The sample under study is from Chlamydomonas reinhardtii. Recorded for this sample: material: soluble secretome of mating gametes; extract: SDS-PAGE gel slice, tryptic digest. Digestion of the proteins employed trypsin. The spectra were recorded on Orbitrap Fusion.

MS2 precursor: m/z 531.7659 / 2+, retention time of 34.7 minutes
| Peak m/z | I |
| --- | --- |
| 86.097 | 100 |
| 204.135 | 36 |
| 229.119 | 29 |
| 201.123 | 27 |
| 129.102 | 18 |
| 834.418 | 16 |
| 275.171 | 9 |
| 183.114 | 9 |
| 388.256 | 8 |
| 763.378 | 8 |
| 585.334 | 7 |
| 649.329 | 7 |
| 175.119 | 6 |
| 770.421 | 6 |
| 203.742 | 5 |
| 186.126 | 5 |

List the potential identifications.
LDANNM[Oxidation]LAGK
Estimated probability: 99%

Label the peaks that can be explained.
86.097 L/I immonium, 129.102 y1-H2O, 186.126 y2-H2O, 201.123 a2, 204.135 y2, 229.119 b2, 275.171 y3, 388.256 y4, 585.334 y6-CH4SO, 649.329 y6, 763.378 y7, 770.421 y8-CH4SO, 834.418 y8

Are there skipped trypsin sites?
Missed sites: 0.

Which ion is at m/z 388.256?
The m/z 388.256 peak is y4, meaning the last 4 residues (LAGK), charge 1+.